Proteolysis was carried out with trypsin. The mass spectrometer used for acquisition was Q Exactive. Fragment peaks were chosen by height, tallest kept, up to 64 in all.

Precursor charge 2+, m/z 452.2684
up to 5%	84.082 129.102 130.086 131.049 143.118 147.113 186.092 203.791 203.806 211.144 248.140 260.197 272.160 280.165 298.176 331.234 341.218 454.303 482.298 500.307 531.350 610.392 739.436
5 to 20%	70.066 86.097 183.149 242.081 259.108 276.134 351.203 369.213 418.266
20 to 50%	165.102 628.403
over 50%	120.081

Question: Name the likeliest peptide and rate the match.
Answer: QFPISALK [0.99]

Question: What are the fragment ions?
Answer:
- Imm-P, 70.066
- Imm-K-NH3, 84.082
- Imm-L/I, 86.097
- Imm-F, 120.081
- y1-H2O, 129.102
- y1-NH3, 130.086
- y1, 147.113
- int. PI-CO, 183.149
- int. PI, 211.144
- a2, 248.140
- b2-NH3, 259.108
- y2, 260.197
- int. ISA, 272.160
- b2, 276.134
- int. PIS-H2O, 280.165
- int. PIS, 298.176
- y3, 331.234
- int. PISA, 369.213
- y4, 418.266
- int. PISAL, 482.298
- y5, 531.350
- y6-H2O, 610.392
- y6, 628.403

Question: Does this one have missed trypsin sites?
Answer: No site was missed.

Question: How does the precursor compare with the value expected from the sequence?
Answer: That is an error of -0.3 ppm, since the calculated m/z is 452.2686.